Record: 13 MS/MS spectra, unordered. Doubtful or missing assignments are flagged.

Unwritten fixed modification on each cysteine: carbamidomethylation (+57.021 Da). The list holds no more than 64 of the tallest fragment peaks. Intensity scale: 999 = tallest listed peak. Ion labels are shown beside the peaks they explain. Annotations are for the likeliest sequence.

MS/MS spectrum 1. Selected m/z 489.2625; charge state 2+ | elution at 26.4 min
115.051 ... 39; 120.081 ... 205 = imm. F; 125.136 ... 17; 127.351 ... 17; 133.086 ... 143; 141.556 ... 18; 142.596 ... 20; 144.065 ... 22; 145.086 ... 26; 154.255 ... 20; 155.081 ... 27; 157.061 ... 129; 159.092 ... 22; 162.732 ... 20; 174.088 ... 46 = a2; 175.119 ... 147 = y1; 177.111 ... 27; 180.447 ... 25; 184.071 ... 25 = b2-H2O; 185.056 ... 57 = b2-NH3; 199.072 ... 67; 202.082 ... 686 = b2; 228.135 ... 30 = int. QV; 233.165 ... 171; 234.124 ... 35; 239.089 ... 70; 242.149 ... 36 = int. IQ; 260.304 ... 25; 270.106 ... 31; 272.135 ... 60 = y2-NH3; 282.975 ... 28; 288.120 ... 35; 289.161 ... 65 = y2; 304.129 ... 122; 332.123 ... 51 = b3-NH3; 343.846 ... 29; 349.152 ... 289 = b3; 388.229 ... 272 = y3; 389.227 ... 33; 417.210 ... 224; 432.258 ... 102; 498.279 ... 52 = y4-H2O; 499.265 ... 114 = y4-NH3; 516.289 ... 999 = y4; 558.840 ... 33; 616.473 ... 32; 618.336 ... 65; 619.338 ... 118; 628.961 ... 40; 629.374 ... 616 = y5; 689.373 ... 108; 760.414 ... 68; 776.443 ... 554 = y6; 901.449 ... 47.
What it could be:
* SNFIQVNR (confident, 99%)
Explained intensity: 68%; Bonds covered: 6 of 7; Protein match: Golgi-associated RAB2 interactor protein 2 (GARIN2, Q8N9W8); Neutral mass: 976.510 Da

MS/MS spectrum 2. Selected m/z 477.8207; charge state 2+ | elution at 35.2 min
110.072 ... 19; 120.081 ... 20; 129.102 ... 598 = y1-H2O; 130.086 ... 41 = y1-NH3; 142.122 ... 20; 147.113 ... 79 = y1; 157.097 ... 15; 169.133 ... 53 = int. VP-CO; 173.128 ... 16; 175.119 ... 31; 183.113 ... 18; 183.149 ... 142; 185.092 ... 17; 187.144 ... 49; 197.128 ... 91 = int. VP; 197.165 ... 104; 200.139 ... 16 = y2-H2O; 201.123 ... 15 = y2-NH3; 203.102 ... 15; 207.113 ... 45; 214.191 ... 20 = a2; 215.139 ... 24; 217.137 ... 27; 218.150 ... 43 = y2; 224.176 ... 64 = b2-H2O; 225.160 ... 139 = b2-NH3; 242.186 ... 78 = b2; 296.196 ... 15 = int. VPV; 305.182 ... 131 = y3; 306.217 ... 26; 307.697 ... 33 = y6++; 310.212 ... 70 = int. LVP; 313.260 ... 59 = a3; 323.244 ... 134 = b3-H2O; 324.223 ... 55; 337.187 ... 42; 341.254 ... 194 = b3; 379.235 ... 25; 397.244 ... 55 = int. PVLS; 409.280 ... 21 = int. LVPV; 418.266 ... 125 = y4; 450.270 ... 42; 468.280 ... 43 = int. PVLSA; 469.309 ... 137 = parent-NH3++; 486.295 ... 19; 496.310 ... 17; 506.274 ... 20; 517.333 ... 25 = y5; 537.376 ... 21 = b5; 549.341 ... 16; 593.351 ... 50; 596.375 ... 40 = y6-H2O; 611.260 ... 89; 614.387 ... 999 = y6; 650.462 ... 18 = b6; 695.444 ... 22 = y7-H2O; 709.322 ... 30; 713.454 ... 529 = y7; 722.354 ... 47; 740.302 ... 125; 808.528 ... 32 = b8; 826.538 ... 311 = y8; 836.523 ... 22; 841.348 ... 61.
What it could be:
* KLVPVLSAK (confident, 99%)
Explained intensity: 77%; Bonds covered: 8 of 8; Protein match: Transaldolase (TALDO1, P37837); Neutral mass: 953.627 Da

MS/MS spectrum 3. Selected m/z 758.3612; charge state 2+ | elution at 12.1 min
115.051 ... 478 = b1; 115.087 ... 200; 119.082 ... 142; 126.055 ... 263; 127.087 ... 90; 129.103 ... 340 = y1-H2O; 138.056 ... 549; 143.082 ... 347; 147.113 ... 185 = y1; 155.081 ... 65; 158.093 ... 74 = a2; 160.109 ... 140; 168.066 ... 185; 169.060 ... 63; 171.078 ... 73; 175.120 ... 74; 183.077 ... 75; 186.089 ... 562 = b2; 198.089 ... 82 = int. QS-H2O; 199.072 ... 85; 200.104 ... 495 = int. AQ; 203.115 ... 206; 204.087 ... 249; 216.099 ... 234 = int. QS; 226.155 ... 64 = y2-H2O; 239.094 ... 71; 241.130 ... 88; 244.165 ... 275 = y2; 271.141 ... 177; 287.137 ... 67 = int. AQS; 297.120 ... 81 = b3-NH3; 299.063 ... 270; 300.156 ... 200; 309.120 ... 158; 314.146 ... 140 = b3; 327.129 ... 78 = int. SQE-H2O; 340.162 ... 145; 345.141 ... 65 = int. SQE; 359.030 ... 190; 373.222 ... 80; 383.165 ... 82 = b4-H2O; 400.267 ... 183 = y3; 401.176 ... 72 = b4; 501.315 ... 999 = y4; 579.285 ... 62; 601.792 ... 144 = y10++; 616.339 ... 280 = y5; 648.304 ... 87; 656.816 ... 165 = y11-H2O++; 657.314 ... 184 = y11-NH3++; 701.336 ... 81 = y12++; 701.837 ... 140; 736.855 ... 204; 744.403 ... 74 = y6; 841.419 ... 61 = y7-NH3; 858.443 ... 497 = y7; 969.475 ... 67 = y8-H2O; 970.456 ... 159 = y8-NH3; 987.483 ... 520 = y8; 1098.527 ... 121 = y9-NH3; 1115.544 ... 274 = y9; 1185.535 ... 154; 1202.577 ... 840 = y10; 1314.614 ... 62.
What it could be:
* [Carbamyl]-AAQSQENQDTRPK (confident, 99%)
Explained intensity: 62%; Bonds covered: 12 of 12; Protein match: Melanoma-associated antigen D2 (MAGED2, Q9UNF1); Neutral mass: 1514.708 Da

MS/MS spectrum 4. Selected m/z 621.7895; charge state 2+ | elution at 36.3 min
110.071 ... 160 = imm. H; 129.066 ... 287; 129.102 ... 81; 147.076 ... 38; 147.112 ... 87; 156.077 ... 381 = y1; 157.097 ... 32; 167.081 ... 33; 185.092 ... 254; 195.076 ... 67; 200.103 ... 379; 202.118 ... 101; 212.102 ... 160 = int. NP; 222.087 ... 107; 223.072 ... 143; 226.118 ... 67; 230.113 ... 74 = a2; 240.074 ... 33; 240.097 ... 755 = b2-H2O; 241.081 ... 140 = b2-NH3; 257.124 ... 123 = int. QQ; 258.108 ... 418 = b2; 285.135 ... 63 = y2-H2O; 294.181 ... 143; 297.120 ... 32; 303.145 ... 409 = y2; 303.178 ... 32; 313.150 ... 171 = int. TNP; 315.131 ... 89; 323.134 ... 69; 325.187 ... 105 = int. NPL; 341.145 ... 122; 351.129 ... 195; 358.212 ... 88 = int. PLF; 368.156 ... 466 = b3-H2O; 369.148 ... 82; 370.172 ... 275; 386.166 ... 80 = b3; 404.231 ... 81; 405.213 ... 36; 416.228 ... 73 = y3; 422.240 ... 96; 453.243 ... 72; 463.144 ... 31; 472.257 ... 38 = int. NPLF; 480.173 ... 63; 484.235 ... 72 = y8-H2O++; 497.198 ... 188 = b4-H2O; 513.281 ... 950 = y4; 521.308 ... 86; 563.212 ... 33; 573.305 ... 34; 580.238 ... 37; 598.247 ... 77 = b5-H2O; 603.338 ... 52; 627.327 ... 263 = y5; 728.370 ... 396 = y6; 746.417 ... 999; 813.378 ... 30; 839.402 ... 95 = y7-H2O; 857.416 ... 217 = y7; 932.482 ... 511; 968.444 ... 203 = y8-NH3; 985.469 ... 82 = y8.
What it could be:
* EQQETNPLFH (confident, 99%)
Explained intensity: 56%; Bonds covered: 8 of 9; Protein match: Pleckstrin homology domain-containing family G member 6 (PLEKHG6, Q3KR16); Neutral mass: 1241.564 Da

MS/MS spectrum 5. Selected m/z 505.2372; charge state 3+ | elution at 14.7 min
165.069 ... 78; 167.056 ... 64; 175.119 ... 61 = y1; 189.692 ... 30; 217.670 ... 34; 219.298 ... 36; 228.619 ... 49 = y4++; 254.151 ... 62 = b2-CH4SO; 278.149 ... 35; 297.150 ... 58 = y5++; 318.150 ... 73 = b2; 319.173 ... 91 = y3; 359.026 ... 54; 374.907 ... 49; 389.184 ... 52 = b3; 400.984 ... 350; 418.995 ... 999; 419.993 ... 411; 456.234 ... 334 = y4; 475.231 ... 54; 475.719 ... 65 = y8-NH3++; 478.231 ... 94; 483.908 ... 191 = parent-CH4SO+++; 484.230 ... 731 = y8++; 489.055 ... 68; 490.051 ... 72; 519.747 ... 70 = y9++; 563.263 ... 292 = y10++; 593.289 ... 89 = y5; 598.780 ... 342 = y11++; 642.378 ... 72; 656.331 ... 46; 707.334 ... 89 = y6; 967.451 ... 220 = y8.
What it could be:
* [Acetyl]-M[Oxidation]KASAPYNHHGSR (confident, 99%)
Explained intensity: 53%; Bonds covered: 9 of 12; Protein match: Cleavage and polyadenylation specificity factor subunit 7 (CPSF7, Q8N684); Neutral mass: 1512.690 Da

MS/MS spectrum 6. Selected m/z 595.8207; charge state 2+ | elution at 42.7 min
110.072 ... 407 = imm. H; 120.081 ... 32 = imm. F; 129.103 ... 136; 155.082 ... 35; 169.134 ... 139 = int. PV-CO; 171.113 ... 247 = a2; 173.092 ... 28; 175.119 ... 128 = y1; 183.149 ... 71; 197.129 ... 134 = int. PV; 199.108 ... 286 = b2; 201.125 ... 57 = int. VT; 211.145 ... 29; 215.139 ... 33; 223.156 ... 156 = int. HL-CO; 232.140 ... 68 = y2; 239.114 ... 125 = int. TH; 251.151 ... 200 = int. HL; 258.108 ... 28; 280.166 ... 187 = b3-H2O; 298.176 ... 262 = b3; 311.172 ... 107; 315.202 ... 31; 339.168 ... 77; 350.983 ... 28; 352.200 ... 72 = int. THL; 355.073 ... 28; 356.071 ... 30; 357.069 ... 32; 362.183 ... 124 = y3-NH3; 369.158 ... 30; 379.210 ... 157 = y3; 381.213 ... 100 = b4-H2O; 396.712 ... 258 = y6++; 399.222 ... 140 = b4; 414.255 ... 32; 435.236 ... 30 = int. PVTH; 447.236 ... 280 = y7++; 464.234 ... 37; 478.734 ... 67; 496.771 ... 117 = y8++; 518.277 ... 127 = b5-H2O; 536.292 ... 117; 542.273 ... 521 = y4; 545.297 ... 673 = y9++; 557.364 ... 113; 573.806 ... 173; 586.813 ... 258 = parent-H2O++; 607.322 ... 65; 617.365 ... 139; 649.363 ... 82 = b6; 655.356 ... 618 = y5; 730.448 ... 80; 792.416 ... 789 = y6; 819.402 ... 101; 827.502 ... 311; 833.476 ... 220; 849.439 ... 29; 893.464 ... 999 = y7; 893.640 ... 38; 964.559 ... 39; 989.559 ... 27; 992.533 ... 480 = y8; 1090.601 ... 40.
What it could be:
* TPVTHLYFGR (confident, 99%)
Explained intensity: 78%; Bonds covered: 9 of 9; Protein match: Putative F-box/LRR-repeat protein 21 (FBXL21P, Q9UKT6); Neutral mass: 1189.627 Da

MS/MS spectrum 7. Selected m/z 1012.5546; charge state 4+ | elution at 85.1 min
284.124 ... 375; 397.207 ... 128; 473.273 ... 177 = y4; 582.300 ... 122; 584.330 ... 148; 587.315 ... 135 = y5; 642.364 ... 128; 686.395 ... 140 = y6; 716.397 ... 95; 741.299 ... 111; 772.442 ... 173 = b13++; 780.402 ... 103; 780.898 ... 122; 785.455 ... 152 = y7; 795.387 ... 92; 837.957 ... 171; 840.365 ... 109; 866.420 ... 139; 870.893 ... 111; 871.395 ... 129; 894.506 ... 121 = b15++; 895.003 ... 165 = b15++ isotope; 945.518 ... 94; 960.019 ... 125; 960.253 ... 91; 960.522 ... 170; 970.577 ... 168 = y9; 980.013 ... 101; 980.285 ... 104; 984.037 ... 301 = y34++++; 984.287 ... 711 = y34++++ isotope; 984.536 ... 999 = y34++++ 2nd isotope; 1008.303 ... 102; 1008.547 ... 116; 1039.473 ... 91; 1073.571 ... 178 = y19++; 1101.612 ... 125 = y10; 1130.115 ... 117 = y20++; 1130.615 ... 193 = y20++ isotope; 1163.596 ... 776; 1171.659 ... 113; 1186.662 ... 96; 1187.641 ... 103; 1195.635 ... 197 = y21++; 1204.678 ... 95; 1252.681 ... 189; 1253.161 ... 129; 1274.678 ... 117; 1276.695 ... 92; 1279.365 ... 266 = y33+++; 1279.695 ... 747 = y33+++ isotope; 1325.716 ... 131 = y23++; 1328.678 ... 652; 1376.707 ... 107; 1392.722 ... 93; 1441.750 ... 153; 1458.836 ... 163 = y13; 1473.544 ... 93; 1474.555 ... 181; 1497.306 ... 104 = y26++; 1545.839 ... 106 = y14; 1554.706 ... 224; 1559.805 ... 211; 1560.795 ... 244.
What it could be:
* IPPEVKFNKPFVFLMIEQNTKSPLFMGKVVNPTQK selected as M+1 (probable, 90%)
Explained intensity: 45%; Bonds covered: 16 of 34; Protein match: Alpha-1-antitrypsin (SERPINA1, P01009); Neutral mass: 4046.189 Da (M+1 peak)

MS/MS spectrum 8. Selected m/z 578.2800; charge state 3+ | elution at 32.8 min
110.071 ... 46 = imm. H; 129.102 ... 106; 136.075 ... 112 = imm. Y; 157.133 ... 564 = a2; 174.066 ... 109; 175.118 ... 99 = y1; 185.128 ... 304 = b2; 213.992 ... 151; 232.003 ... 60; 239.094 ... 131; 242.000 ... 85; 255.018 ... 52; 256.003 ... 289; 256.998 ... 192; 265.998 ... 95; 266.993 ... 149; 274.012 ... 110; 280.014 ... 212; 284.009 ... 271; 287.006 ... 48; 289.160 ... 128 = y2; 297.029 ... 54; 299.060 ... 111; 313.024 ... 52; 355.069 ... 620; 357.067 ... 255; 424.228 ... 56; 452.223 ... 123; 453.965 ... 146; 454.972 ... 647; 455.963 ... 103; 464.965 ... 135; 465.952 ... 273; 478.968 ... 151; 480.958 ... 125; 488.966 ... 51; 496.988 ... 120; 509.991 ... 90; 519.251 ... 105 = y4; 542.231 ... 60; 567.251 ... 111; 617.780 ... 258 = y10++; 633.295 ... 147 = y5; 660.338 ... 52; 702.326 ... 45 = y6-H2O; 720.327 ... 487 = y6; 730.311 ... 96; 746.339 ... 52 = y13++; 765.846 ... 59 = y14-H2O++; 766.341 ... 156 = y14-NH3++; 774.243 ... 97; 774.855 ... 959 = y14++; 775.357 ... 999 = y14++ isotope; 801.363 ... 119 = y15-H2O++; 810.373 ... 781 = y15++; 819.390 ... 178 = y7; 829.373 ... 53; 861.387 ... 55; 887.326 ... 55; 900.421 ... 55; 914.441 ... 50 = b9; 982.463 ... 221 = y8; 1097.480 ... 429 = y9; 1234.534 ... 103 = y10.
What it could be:
* LAGGSLHDYVSNTENR (confident, 99%)
Explained intensity: 52%; Bonds covered: 12 of 15; Protein match: GTPase IMAP family member 1 (GIMAP1, Q8WWP7); Neutral mass: 1731.818 Da

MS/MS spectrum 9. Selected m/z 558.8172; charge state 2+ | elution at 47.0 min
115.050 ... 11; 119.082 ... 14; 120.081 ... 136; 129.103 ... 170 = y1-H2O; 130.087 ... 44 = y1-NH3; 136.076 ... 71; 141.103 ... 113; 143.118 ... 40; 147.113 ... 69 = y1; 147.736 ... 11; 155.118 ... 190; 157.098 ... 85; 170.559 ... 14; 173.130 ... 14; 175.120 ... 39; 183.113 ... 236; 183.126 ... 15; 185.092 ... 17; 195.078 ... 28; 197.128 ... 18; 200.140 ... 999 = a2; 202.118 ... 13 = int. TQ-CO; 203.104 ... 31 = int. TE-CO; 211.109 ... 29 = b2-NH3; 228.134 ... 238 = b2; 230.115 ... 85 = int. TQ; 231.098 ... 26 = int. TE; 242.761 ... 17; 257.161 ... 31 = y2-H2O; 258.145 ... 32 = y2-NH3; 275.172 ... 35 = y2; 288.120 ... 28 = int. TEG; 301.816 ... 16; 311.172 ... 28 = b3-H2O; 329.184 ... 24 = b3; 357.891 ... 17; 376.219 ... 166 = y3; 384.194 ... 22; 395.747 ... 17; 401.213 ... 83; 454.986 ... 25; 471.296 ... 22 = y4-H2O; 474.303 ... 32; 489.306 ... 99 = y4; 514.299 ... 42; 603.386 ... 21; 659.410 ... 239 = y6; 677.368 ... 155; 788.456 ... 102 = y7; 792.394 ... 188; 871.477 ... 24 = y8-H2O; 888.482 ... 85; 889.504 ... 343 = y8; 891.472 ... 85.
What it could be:
* NITEGLLTQK (confident, 99%)
Explained intensity: 61%; Bonds covered: 7 of 9; Neutral mass: 1115.620 Da

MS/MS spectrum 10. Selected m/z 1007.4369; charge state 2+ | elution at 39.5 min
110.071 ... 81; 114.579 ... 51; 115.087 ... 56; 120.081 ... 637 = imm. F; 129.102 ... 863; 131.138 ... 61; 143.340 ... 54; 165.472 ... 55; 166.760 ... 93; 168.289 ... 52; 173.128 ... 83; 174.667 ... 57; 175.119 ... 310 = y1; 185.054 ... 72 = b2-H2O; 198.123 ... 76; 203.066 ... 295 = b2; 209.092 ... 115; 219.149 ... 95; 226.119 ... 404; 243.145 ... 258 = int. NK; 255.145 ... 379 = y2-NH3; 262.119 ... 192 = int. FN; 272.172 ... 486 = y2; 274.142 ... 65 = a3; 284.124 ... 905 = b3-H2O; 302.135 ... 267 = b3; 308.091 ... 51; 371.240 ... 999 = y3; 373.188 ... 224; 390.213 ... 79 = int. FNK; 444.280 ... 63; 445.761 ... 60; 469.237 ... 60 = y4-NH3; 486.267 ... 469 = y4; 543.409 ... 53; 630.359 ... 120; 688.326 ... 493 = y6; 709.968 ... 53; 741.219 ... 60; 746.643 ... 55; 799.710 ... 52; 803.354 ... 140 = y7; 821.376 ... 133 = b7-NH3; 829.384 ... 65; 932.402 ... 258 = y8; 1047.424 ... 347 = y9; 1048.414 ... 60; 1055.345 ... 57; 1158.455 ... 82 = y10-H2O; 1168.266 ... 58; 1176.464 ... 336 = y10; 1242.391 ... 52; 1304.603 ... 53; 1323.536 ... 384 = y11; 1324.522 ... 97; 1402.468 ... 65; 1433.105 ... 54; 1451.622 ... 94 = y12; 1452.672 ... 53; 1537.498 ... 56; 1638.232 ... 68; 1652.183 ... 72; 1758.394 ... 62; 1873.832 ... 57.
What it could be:
* DSVFNKFEDEDSDDVPR (confident, 99%)
Explained intensity: 66%; Bonds covered: 13 of 16; Protein match: RNA-binding protein 25 (RBM25, P49756); Neutral mass: 2012.859 Da

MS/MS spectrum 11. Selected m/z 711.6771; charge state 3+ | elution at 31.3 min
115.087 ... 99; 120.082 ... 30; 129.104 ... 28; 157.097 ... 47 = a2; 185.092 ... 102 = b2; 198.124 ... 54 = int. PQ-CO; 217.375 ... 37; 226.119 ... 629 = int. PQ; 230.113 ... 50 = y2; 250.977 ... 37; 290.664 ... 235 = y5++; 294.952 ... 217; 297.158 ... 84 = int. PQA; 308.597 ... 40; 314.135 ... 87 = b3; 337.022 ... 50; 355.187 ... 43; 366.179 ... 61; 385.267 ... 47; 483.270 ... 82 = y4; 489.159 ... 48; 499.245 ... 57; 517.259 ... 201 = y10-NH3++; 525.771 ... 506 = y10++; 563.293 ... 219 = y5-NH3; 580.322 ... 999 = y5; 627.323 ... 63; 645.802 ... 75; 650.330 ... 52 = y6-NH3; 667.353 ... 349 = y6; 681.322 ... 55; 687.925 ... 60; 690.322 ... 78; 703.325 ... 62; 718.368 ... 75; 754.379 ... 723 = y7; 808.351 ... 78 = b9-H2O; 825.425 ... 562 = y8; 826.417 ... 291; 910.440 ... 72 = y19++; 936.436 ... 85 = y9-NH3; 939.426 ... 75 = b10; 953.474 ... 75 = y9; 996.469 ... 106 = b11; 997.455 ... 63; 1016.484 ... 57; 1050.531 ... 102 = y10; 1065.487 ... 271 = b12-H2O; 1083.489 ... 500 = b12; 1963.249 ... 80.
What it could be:
* SPEPGPSSSIGSPQASSPPRPN (confident, 99%)
Explained intensity: 78%; Bonds covered: 12 of 21; Protein match: Zinc finger protein 581 (ZNF581, Q9P0T4); Neutral mass: 2132.009 Da

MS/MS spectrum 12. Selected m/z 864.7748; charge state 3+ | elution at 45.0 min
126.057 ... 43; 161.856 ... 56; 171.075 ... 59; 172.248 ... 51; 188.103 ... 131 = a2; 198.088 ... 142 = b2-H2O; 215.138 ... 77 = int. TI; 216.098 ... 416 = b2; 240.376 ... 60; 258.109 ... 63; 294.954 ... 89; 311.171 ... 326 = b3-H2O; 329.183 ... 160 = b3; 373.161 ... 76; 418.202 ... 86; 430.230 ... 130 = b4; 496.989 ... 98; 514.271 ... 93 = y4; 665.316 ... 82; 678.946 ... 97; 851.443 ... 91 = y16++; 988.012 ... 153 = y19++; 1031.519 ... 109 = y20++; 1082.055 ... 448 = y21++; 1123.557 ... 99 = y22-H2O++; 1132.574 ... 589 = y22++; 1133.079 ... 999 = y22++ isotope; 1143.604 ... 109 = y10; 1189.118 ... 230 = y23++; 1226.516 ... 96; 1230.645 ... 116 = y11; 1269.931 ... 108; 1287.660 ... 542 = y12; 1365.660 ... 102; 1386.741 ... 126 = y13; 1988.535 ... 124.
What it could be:
* NTITTSSSVSEVVGSSTLSQLTTHR (probable, 90%)
Explained intensity: 80%; Bonds covered: 11 of 24; Protein match: Cyclic AMP-responsive element-binding protein 5 (CREB5, Q02930); Neutral mass: 2591.303 Da

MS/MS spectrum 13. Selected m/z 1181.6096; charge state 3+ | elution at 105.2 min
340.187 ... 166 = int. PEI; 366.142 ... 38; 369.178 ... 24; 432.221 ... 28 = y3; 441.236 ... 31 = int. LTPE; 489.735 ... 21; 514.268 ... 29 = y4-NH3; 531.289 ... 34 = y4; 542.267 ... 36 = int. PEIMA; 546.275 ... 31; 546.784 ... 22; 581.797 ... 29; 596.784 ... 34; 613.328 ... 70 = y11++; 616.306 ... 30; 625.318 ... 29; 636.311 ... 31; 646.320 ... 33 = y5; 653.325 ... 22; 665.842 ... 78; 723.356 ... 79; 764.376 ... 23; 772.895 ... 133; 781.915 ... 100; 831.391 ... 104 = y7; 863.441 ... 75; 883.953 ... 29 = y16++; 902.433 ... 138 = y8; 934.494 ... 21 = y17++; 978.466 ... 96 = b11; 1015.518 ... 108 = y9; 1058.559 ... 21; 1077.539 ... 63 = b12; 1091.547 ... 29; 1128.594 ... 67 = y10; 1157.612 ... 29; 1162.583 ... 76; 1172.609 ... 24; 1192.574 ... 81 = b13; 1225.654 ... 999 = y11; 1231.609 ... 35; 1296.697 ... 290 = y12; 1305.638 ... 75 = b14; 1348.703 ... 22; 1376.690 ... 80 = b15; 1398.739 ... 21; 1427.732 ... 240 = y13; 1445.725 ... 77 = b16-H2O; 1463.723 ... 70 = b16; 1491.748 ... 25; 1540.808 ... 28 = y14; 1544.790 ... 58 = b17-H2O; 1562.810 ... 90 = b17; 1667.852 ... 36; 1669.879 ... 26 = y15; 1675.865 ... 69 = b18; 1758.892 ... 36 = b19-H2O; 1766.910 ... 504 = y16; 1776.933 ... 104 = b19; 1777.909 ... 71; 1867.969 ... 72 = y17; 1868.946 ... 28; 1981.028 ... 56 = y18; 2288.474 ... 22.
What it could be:
* N[Deamidated]VPAGPAGGQQVDLASVLTPEIMAPILANADVQER (likely, 65%)
* NVPAGPAGGQQ[Deamidated]VDLASVLTPEIMAPILANADVQER (unlikely, 15%)
* NVPAGPAGGQ[Deamidated]QVDLASVLTPEIMAPILANADVQER (unlikely, 15%)
These differ only in where the modification sits.
Protein match: Proteasomal ubiquitin receptor ADRM1 (ADRM1, Q16186); Neutral mass: 3541.807 Da

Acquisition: The sample originates from Homo sapiens. For these spectra the fragmentation method was HCD.